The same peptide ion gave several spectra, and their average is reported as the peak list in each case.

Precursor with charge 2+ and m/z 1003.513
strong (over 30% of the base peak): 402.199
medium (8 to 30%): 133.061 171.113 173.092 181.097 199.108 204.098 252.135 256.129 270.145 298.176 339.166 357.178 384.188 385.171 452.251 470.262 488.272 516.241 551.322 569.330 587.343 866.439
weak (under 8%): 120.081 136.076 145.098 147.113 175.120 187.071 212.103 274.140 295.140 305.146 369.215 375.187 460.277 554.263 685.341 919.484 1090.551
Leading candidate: TATTLVFNANGVLTSNPTAN
Confidence: almost certain, 99%
Modified residues: none; Intensity explained: 82%; Order not shown by the fragments: T1-A2, F7-A9, N10-G11, V12-S15
Peak assignments: 133.061 y1, 204.098 y2, 305.146 y3, 402.199 y4, 516.241 y5, 173.092 b2, 274.140 b3, 375.187 b4, 488.272 b5, 587.343 b6, 919.484 b9, 1090.551 b11, 187.071 y2-NH3, 384.188 y4-H2O, 385.171 y4-NH3, 256.129 b3-H2O, 357.178 b4-H2O, 470.262 b5-H2O, 569.330 b6-H2O, 145.098 a2, 460.277 a5, 171.113 int. PT-CO, 181.097 int. PT-H2O, 199.108 int. PT, 212.103 int. NP, 252.135 int. PTA-H2O, 270.145 int. PTA, 120.081 Imm-F

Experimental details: Sample species: Escherichia coli. The fragmentation method was HCD.